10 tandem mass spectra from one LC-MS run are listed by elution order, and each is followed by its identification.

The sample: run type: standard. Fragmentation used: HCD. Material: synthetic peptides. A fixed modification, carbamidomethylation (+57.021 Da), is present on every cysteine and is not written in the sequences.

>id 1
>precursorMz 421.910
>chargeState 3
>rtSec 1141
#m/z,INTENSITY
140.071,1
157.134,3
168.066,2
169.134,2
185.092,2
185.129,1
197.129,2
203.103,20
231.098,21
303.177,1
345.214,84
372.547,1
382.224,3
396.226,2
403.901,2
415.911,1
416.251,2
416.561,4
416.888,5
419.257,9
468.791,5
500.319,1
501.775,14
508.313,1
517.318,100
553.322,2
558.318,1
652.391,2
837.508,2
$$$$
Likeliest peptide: TEPVGKVHLGAR
Posterior probability: 99%
Backbone bonds with an ion: 6 of 11
Annotation: internal-PV-CO (169.134); internal-PV (197.129); a2 (203.103); b2 (231.098); y3 (303.177); y10+++ (345.214); p-H2O+++ (415.911); y8++ (419.257); y9++ (468.791); y10++ (517.318); y5 (553.322); y6 (652.391); y8 (837.508)

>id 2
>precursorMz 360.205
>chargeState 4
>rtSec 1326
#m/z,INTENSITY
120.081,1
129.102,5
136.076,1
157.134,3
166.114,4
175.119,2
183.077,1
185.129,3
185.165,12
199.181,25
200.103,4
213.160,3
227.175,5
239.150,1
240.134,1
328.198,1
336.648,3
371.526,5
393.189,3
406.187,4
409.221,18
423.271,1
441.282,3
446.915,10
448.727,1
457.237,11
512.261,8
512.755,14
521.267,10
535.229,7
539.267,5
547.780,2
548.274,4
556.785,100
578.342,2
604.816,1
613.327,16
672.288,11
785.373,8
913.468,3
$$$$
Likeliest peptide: VLIAQKLHECAR
Posterior probability: 99%
Backbone bonds with an ion: 10 of 11
Annotation: internal-IA-CO (157.134); y1 (175.119); internal-IA (185.129); a2 (185.165); internal-LI-CO (199.181); internal-AQ (200.103); b2 (213.160); internal-LI (227.175); internal-AQK (328.198); y5++ (336.648); y9+++ (371.526); y6++ (393.189); y3 (406.187); y10+++ (409.221); internal-IAQK (441.282); y11+++ (446.915); y7-NH3++ (448.727); y7++ (457.237); y8-H2O++ (512.261); y8-NH3++ (512.755); y8++ (521.267); y4 (535.229); y9-H2O++ (547.780); y9-NH3++ (548.274); y9++ (556.785); y10-NH3++ (604.816); y10++ (613.327); y5 (672.288); y6 (785.373); y7 (913.468)

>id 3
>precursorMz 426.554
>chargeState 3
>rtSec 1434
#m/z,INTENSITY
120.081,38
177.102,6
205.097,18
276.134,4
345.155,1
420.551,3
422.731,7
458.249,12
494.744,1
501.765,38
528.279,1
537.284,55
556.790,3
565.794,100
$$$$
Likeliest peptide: FGASAAQGWRAR
Posterior probability: 90%
Backbone bonds with an ion: 5 of 11
Annotation: Imm-F (120.081); a2 (177.102); b2 (205.097); b3 (276.134); b4-H2O (345.155); p-H2O+++ (420.551); y7++ (422.731); y8++ (458.249); y9++ (501.765); y10-H2O++ (528.279); y10++ (537.284); y11-H2O++ (556.790); y11++ (565.794)

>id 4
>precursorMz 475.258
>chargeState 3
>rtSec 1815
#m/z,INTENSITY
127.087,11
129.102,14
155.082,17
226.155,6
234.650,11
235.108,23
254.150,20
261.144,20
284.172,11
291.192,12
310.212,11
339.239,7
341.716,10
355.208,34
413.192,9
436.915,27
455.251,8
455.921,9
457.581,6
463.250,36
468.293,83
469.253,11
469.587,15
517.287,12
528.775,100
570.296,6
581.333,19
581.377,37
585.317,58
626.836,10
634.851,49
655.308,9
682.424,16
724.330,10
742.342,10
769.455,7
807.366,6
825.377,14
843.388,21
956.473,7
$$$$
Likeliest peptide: DFKYTSTLIAHK
Posterior probability: 99%
Backbone bonds with an ion: 9 of 11
Annotation: y1-H2O (129.102); y4++ (234.650); a2 (235.108); y2 (284.172); y5++ (291.192); y6++ (341.716); y3 (355.208); b7-H2O++ (413.192); y11+++ (436.915); y4 (468.293); p-H2O+++ (469.253); p-H2O+++ isotope (469.587); y9++ (517.287); y10++ (581.333); y5 (581.377); b5 (655.308); y6 (682.424); b6-H2O (724.330); b6 (742.342); y7 (769.455); b7-H2O (825.377); b7 (843.388); b8 (956.473)

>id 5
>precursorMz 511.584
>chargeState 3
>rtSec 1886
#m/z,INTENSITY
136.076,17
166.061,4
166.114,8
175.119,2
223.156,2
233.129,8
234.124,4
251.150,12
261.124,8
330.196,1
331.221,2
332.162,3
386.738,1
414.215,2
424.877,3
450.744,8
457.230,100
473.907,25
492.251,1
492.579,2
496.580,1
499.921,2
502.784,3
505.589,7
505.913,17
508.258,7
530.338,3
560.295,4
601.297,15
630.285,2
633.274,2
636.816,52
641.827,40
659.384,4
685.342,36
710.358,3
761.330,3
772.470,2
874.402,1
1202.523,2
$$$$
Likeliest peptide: YPAWDAHFVDRR
Posterior probability: 99%
Backbone bonds with an ion: 7 of 11
Annotation: Imm-Y (136.076); y2++ (166.114); y1 (175.119); a2 (233.129); b2 (261.124); y2 (331.221); b3 (332.162); y10+++ (424.877); y7++ (450.744); y11+++ (457.230); p-NH3+++ (505.913); y8++ (508.258); y9++ (601.297); b5 (633.274); y10++ (636.816); y11++ (685.342); b10 (1202.523)

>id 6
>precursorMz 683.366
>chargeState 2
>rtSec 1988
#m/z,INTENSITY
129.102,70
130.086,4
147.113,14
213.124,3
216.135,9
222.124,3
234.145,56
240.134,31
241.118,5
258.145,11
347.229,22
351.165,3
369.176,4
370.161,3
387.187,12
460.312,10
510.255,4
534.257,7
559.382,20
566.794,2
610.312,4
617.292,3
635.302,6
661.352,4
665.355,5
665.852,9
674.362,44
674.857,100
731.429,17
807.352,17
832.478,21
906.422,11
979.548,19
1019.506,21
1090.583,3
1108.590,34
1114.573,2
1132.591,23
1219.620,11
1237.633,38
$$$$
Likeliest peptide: KEEFTGDVLLSK
Posterior probability: 99%
Backbone bonds with an ion: 10 of 11
Annotation: y1-H2O (129.102); y1-NH3 (130.086); y1 (147.113); y2-H2O (216.135); y2 (234.145); b2-H2O (240.134); b2-NH3 (241.118); b2 (258.145); y3 (347.229); b3-H2O (369.176); b3-NH3 (370.161); b3 (387.187); y4 (460.312); b9++ (510.255); b4 (534.257); y5 (559.382); b10++ (566.794); b11++ (610.312); b5-H2O (617.292); b5 (635.302); p-H2O++ (674.362); p-NH3++ (674.857); y7 (731.429); b7 (807.352); y8 (832.478); b8 (906.422); y9 (979.548); b9 (1019.506); y10-H2O (1090.583); y10 (1108.590); b10-H2O (1114.573); b10 (1132.591); b11 (1219.620); y11 (1237.633)

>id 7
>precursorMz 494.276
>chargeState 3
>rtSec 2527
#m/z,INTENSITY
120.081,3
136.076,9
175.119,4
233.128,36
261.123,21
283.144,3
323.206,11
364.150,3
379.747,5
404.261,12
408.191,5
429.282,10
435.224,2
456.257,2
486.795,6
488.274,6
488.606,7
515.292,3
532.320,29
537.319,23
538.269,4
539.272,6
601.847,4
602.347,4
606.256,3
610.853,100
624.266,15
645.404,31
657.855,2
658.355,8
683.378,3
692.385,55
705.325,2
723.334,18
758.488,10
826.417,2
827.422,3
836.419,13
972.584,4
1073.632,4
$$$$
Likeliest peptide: PYFTDVLLQTKR
Posterior probability: 99%
Backbone bonds with an ion: 10 of 11
Annotation: Imm-F (120.081); Imm-Y (136.076); y1 (175.119); a2 (233.128); b2 (261.123); y5++ (323.206); internal-FTD (364.150); y6++ (379.747); y3 (404.261); b3 (408.191); y7++ (429.282); y8++ (486.795); p-H2O+++ (488.274); p-NH3+++ (488.606); y4-NH3 (515.292); y4 (532.320); y9++ (537.319); y10-H2O++ (601.847); y10-H2O++ isotope (602.347); b5-H2O (606.256); y10++ (610.853); b5 (624.266); y5 (645.404); y11-H2O++ (683.378); y11++ (692.385); b6-H2O (705.325); b6 (723.334); y6 (758.488); b7 (836.419); y8 (972.584); y9 (1073.632)

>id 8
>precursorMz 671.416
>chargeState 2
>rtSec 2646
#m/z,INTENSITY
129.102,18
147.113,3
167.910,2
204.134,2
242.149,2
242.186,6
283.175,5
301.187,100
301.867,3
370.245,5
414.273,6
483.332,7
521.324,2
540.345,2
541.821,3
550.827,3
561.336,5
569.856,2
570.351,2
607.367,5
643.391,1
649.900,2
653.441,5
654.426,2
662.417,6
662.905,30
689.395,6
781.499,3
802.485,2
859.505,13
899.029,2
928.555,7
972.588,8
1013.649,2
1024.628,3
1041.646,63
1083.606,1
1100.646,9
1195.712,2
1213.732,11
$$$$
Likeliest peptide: KLQLGLQFLPGK
Posterior probability: 99%
Backbone bonds with an ion: 11 of 11
Annotation: y1-H2O (129.102); y1 (147.113); y2 (204.134); internal-LQ (242.149); b2 (242.186); y3-H2O (283.175); y3 (301.187); b3 (370.245); y4 (414.273); b4 (483.332); b9++ (521.324); b5 (540.345); y10++ (550.827); y5 (561.336); b10++ (569.856); y11++ (607.367); b6 (653.441); p-H2O++ (662.417); p-NH3++ (662.905); y6 (689.395); b7 (781.499); y7 (802.485); y8 (859.505); b8 (928.555); y9 (972.588); a9 (1013.649); b9-NH3 (1024.628); b9 (1041.646); y10-NH3 (1083.606); y10 (1100.646); b11 (1195.712); y11 (1213.732)

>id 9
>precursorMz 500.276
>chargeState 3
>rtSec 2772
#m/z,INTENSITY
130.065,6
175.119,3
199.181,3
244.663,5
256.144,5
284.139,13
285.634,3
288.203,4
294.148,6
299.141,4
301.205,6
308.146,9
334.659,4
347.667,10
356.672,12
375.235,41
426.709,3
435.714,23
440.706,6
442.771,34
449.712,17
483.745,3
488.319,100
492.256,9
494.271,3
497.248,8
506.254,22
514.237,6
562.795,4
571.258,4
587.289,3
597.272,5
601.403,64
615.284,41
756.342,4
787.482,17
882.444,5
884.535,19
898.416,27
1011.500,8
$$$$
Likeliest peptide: DNRQTPWLLSLR
Posterior probability: 99%
Backbone bonds with an ion: 8 of 11
Annotation: y1 (175.119); y4++ (244.663); internal-PW-CO (256.144); internal-PW (284.139); y2 (288.203); b5-H2O++ (299.141); y5++ (301.205); b5++ (308.146); b6-H2O++ (347.667); b6++ (356.672); y3 (375.235); b7-H2O++ (440.706); y7++ (442.771); b7++ (449.712); y4 (488.319); p-H2O+++ (494.271); b8-H2O++ (497.248); b8++ (506.254); b4 (514.237); b9++ (562.795); a5 (587.289); b5-H2O (597.272); y5 (601.403); b5 (615.284); y6 (787.482); y7 (884.535); b7 (898.416); b8 (1011.500)

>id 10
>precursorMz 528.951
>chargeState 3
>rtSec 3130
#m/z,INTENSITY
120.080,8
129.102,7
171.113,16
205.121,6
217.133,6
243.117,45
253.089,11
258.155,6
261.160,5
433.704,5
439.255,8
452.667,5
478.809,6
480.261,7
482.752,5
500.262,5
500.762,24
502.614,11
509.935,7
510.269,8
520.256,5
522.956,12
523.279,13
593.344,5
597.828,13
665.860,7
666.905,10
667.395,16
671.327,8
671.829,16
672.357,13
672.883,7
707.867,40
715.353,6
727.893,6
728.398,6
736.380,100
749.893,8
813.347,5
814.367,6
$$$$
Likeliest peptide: LGGYWKTWIFWK
Posterior probability: 90%
Backbone bonds with an ion: 5 of 11
Annotation: Imm-F (120.080); y1-H2O (129.102); b2 (171.113); internal-IF (261.160); y3 (480.261); p-NH3+++ (523.279); y4 (593.344); y8++ (597.828); y10++ (707.867); y11++ (736.380)